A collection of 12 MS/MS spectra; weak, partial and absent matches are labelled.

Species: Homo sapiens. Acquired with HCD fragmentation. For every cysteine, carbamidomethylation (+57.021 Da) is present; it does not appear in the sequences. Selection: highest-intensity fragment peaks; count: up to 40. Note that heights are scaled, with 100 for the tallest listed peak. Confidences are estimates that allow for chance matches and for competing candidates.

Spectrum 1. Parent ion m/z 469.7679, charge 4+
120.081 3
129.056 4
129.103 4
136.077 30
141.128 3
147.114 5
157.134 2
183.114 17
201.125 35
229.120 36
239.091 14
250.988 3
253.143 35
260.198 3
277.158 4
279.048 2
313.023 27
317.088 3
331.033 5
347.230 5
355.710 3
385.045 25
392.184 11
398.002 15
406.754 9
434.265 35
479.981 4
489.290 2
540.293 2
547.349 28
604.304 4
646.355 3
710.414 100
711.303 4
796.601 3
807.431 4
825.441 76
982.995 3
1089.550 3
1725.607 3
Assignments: 129.103 -> y_1-H2O, 136.077 -> immonium Y, 147.114 -> y_1, 183.114 -> int LS-H2O, 201.125 -> int LS, 229.120 -> int LD, 260.198 -> y_2, 277.158 -> int YL, 347.230 -> y_3, 355.710 -> y_6++, 392.184 -> int LDY, 434.265 -> y_4, 547.349 -> y_5, 710.414 -> y_6, 807.431 -> y_7-H2O, 825.441 -> y_7
Possible identities: {"AGNLAGLKGRLDYLSSLK": 0.90}

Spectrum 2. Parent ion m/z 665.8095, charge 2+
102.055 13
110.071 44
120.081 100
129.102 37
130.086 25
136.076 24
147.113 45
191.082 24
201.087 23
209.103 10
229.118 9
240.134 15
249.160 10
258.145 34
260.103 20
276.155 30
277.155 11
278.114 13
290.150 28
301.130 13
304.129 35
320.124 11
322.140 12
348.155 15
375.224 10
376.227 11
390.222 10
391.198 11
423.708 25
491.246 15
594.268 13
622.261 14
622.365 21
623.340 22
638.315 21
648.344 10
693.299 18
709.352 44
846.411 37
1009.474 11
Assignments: 110.071 -> immonium H, 120.081 -> immonium F, 129.102 -> y_1-H2O, 130.086 -> y_1-NH3, 136.076 -> immonium Y, 147.113 -> y_1, 201.087 -> int AQ(+0.98), 209.103 -> int HA, 258.145 -> y_2-H2O, 276.155 -> y_2, 301.130 -> int YH, 304.129 -> b_3-H2O, 322.140 -> b_3, 423.708 -> y_8++, 491.246 -> y_5, 594.268 -> a_5, 622.261 -> b_5, 638.315 -> y_6, 693.299 -> b_6, 709.352 -> y_7, 846.411 -> y_8, 1009.474 -> y_9
Possible identities: {"SSFYHAFSGAQ(+0.98)K": 0.99}

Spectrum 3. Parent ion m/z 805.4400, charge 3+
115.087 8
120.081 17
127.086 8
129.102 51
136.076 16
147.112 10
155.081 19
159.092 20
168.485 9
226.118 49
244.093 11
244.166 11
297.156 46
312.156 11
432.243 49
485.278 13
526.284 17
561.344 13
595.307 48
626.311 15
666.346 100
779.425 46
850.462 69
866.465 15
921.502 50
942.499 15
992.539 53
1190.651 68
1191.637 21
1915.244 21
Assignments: 129.102 -> y_1-H2O, 136.076 -> immonium Y, 147.112 -> y_1, 244.166 -> a_3, 432.243 -> y_4, 485.278 -> b_5, 595.307 -> y_5, 666.346 -> y_6, 779.425 -> y_7, 850.462 -> y_8, 921.502 -> y_9, 992.539 -> y_10, 1190.651 -> y_12
Possible identities: {"TGLNVLRIIN(+0.98)EPTAAAIAYGLDK": 0.60, "TGLN(+0.98)VLRIINEPTAAAIAYGLDK": 0.15, "TGLNVLRIINEPTAAAIAYGLDK via the M+1 peak": 0.10}

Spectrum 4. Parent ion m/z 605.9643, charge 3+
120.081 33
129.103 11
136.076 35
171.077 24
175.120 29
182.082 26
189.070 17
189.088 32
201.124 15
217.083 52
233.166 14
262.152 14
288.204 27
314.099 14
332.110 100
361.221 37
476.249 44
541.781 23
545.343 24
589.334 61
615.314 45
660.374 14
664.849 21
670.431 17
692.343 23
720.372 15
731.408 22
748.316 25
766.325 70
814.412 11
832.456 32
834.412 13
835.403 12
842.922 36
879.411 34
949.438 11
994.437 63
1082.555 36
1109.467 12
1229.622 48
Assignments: 120.081 -> immonium F, 136.076 -> immonium Y, 175.120 -> y_1, 189.070 -> b_2, 288.204 -> y_2, 541.781 -> y_9++, 545.343 -> y_4, 615.314 -> y_10++, 660.374 -> y_5, 664.849 -> y_11++, 720.372 -> y_12-NH3++, 731.408 -> y_6, 814.412 -> y_14++, 832.456 -> y_7, 834.412 -> y_15-NH3++, 842.922 -> y_15++, 1082.555 -> y_9, 1229.622 -> y_10
Possible identities: {"MGGNQVFSYTADKEIR": 0.99}

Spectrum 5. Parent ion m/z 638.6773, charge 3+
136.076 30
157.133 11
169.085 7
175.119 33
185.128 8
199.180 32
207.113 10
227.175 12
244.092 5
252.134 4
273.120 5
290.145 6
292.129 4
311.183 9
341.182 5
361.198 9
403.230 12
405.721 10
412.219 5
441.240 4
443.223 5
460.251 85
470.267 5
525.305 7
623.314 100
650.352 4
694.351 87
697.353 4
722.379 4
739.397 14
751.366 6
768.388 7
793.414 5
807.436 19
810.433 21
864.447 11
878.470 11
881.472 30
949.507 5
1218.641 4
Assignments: 136.076 -> immonium Y, 157.133 -> int AI-CO, 175.119 -> y_1, 185.128 -> int AI, 199.180 -> int II-CO, 227.175 -> int II, 244.092 -> int NE, 273.120 -> y_2-NH3, 290.145 -> y_2, 292.129 -> int AYG, 403.230 -> y_3, 443.223 -> y_4-NH3, 460.251 -> y_4, 623.314 -> y_5, 694.351 -> y_6, 807.436 -> y_7, 878.470 -> y_8, 949.507 -> y_9
Possible identities: {"(+42.01)-LPIINEATAAAIAYGLDR": 0.90}

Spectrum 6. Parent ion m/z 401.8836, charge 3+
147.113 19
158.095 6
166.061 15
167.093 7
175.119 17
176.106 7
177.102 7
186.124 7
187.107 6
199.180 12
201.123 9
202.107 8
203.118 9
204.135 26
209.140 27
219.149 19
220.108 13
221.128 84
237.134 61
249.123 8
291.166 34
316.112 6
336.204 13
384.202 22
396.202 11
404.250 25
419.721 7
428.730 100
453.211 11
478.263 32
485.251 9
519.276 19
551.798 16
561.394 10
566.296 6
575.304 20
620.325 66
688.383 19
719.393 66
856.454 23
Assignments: 147.113 -> y_1, 186.124 -> y_2-H2O, 187.107 -> y_2-NH3, 201.123 -> int VT, 204.135 -> y_2, 209.140 -> int VH-CO, 221.128 -> a_2, 237.134 -> int VH, 249.123 -> b_2, 291.166 -> y_3, 336.204 -> int VHV, 384.202 -> int FVH, 404.250 -> y_4, 419.721 -> y_8-H2O++, 428.730 -> y_8++, 453.211 -> int HVTD, 478.263 -> y_9++, 485.251 -> b_4, 519.276 -> y_5, 551.798 -> y_10++, 620.325 -> y_6, 719.393 -> y_7, 856.454 -> y_8
Possible identities: {"TFVHVTDLSGK": 0.99}

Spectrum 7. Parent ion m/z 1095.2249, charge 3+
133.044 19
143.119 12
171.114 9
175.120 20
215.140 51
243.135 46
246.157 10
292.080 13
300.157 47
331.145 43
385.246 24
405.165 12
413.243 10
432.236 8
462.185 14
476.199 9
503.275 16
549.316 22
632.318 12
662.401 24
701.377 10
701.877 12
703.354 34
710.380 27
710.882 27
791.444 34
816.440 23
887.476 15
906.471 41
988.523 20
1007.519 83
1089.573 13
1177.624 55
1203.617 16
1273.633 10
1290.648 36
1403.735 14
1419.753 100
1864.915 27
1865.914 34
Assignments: 133.044 -> immonium C(cam), 171.114 -> a_2, 175.120 -> y_1, 246.157 -> y_2, 300.157 -> int DLA, 331.145 -> int AVC, 405.165 -> int CML, 432.236 -> y_3, 462.185 -> int AVCM, 503.275 -> y_4, 632.318 -> y_5, 703.354 -> y_6, 816.440 -> y_7, 887.476 -> y_8, 988.523 -> y_9, 1089.573 -> y_10, 1203.617 -> y_11, 1273.633 -> y_12-NH3, 1290.648 -> y_12, 1403.735 -> y_13, 1864.915 -> y_17, 1865.914 -> y_17 13C
Possible identities: {"PTVVPGGDLAKVQRAVCMLSNTTAIAEAWAR via the M+1 peak": 0.65, "PTVVPGGDLAKVQ(+0.98)RAVCMLSNTTAIAEAWAR": 0.20}

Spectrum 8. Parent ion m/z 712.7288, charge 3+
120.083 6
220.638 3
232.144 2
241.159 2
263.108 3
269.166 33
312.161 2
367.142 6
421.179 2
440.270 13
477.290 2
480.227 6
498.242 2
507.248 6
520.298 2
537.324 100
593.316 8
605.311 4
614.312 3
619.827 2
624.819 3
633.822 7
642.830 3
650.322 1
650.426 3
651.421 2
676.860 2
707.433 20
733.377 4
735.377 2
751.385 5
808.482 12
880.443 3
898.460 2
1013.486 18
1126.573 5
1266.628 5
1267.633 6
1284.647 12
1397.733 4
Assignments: 120.083 -> immonium F, 220.638 -> y_4++, 263.108 -> int FD, 269.166 -> y_5++, 440.270 -> y_4, 520.298 -> y_5-NH3, 537.324 -> y_5, 707.433 -> y_7, 808.482 -> y_8
Possible identities: {"(+42.01)-KDNNLLGRFDLTGIPPAPR": 0.60}

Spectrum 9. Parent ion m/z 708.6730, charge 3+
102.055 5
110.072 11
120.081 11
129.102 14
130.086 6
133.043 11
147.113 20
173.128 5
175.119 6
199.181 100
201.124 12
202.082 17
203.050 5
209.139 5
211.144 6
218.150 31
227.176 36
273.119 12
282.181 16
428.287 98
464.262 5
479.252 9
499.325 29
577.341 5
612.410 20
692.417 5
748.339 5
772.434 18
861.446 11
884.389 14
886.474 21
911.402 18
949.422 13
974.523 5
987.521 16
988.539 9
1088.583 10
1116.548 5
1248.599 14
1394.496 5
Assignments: 129.102 -> y_1-H2O, 130.086 -> y_1-NH3, 133.043 -> immonium C(cam), 147.113 -> y_1, 201.124 -> y_2-NH3, 202.082 -> int SN, 211.144 -> int PL, 218.150 -> y_2, 273.119 -> int SNA, 282.181 -> int LAP, 428.287 -> y_4, 499.325 -> y_5, 612.410 -> y_6, 772.434 -> y_7, 886.474 -> y_8, 987.521 -> y_9, 1088.583 -> y_10, 1248.599 -> y_11
Possible identities: {"(+43.01)-M(+15.99)NIVSNASCTTNCLAPLAK": 0.99}

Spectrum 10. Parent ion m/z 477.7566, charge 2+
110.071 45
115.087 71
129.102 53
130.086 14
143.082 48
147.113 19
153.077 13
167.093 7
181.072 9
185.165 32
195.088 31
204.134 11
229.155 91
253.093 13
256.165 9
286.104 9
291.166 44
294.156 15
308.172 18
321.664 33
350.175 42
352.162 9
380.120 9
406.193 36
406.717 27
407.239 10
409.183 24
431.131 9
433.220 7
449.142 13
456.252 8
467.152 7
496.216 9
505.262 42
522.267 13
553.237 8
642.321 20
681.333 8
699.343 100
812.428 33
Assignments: 110.071 -> immonium H, 115.087 -> a_1, 129.102 -> y_1-H2O, 130.086 -> y_1-NH3, 143.082 -> b_1, 147.113 -> y_1, 195.088 -> y_4-NH3++, 204.134 -> y_2, 256.165 -> b_2, 291.166 -> y_3, 294.156 -> int GHV, 308.172 -> int IGH, 321.664 -> y_6++, 350.175 -> y_7++, 352.162 -> int HVD, 406.193 -> y_4, 406.717 -> y_8++, 407.239 -> int IGHV, 409.183 -> int GHVD, 505.262 -> y_5, 642.321 -> y_6, 681.333 -> y_7-H2O, 699.343 -> y_7, 812.428 -> y_8
Possible identities: {"(+43.01)-VIGHVDSGK": 0.99}

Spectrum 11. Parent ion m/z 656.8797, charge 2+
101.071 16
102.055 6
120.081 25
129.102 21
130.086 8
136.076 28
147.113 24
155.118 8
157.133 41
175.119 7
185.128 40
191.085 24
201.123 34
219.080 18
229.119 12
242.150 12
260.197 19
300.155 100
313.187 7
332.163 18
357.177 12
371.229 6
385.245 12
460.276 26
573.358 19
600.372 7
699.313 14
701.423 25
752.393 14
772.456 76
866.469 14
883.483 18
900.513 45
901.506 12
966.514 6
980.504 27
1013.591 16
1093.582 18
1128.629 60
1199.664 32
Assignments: 101.071 -> immonium Q, 102.055 -> immonium E, 129.102 -> y_1-H2O, 130.086 -> y_1-NH3, 147.113 -> y_1, 157.133 -> a_2, 185.128 -> b_2, 201.123 -> int DL-CO, 229.119 -> int DL, 242.150 -> int LQ, 260.197 -> y_2, 300.155 -> b_3, 313.187 -> int LQA, 357.177 -> int DLQ, 371.229 -> y_3-H2O, 460.276 -> y_4, 573.358 -> y_5, 701.423 -> y_6, 772.456 -> y_7, 883.483 -> y_8-NH3, 900.513 -> y_8, 1013.591 -> y_9, 1128.629 -> y_10, 1199.664 -> y_11
Possible identities: {"IADLQAQIAELK": 0.99}

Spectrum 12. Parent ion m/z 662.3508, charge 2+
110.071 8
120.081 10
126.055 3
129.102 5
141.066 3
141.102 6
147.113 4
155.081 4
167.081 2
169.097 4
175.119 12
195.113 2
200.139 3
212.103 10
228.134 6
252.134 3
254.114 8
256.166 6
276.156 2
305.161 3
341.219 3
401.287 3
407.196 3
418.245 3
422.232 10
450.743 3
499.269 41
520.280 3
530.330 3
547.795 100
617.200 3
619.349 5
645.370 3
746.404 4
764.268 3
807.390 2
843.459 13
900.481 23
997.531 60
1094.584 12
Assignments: 141.066 -> b_2-H2O, 141.102 -> int AP-CO, 155.081 -> int PG, 169.097 -> int AP, 175.119 -> y_1, 195.113 -> int PP, 212.103 -> b_3-H2O, 252.134 -> int PPG, 401.287 -> y_3, 422.232 -> y_7++, 450.743 -> y_8++, 499.269 -> y_9++, 530.330 -> y_4, 547.795 -> y_10++, 746.404 -> y_6, 843.459 -> y_7, 900.481 -> y_8, 997.531 -> y_9, 1094.584 -> y_10
Possible identities: {"ASAPPGPSEELLR": 0.99}